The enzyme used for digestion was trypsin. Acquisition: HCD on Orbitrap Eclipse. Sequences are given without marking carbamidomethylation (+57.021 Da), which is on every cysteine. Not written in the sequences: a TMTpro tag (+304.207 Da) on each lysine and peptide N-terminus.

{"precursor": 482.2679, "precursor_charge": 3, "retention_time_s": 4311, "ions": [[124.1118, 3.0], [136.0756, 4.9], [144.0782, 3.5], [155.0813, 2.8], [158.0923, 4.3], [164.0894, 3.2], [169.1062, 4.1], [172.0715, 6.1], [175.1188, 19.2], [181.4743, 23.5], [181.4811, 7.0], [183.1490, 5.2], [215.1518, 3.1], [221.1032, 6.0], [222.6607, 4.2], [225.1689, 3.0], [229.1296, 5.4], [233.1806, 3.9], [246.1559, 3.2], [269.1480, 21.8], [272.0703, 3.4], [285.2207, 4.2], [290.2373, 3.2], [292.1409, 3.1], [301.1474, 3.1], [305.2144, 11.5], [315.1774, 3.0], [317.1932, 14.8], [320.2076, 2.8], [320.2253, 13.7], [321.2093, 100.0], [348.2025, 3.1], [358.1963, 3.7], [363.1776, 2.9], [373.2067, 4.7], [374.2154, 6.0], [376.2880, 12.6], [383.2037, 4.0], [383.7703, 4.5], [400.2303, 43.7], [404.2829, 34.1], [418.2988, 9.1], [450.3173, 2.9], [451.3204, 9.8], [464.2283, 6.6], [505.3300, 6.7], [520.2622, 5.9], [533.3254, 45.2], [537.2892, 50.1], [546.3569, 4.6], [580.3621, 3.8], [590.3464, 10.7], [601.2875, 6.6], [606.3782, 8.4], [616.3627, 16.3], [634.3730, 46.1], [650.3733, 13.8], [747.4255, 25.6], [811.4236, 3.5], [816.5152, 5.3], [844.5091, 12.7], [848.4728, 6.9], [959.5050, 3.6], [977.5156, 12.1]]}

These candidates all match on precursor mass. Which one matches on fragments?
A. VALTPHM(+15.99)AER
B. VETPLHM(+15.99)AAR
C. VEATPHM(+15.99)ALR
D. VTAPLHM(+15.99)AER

B, namely VETPLHM(+15.99)AAR. b and y ions matched to peaks: 2 for A, 11 for B, 3 for C and 3 for D.

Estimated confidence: very high
Explained peaks: 158.0923 y1-NH3; 175.1188 y1; 229.1296 y2-NH3; 246.1559 y2; 269.1480 y5-CH4SO²⁺; 301.1474 y5²⁺; 305.2144 whole tag; 317.1932 y3; 348.2025 PLH internal; 376.2880 a1; 400.2303 y4-CH4SO; 404.2829 b1; 464.2283 y4; 505.3300 a2; 533.3254 b2; 537.2892 y5-CH4SO; 601.2875 y5; 606.3782 a3; 616.3627 b3-H2O; 634.3730 b3; 650.3733 y6-CH4SO; 747.4255 y7-CH4SO; 811.4236 y7; 816.5152 a5; 844.5091 b5; 848.4728 y8-CH4SO; 977.5156 y9-CH4SO